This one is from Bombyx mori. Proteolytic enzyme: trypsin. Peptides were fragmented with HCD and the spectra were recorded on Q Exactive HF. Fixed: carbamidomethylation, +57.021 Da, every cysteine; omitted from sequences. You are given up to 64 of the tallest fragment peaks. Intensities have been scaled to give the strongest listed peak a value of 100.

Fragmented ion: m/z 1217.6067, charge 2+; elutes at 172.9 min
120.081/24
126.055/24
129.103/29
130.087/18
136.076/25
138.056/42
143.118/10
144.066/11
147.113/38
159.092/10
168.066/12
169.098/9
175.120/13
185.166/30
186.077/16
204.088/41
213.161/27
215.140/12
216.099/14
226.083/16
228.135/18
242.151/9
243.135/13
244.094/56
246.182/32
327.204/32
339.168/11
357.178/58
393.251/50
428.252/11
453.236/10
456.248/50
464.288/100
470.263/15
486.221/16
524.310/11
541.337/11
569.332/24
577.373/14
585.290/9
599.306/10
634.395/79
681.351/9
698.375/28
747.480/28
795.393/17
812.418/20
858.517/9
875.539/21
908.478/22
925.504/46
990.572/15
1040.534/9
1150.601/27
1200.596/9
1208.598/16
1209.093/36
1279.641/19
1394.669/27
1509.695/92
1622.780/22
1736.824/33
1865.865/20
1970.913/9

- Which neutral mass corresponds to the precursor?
  Neutral mass = 2 × (m/z − 1.00728) = 2433.199 Da.

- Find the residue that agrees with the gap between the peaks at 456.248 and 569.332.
  Observed difference: 113.084. Matching residue: leucine or isoleucine (L/I). Residue mass: 113.084.

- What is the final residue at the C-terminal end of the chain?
  The residue is lysine (K).

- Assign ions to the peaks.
  147.11 y1, 246.18 y2, 393.25 y3, 464.29 y4, 577.37 y5, 634.40 y6, 747.48 y7, 875.54 y8, 990.57 y9, 1150.60 y10, 1279.64 y11, 1394.67 y12, 1509.70 y13, 1622.78 y14, 1736.82 y15, 1865.87 y16, 213.16 b2, 327.20 b3, 456.25 b4, 569.33 b5, 698.38 b6, 812.42 b7, 925.50 b8, 1040.53 b9, 1970.91 b17, 129.10 y1-H2O, 130.09 y1-NH3, 858.52 y8-NH3, 681.35 b6-NH3, 795.39 b7-NH3, 908.48 b8-NH3, 185.17 a2, 428.25 a4, 541.34 a5, 1208.60 p-H2O++, 1209.09 p-NH3++, 215.14 internal EL-CO, 216.10 internal NE-CO, 226.08 internal NE-H2O, 228.14 internal LN, 242.15 internal QL, 243.14 internal EL, 244.09 internal NE, 339.17 internal LNE-H2O, 357.18 internal LNE, 470.26 internal LNEL, 486.22 internal NELE, 120.08 immonium F

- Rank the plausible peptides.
  VLNELENIDDECDQLGIAFVK (99%)

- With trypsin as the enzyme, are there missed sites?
  Count: 0.

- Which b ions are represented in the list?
  b2, b3, b4, b5, b6, b7, b8, b9 and b17.

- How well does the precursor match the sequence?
  +10.5 ppm, based on a calculated m/z of 1217.5940.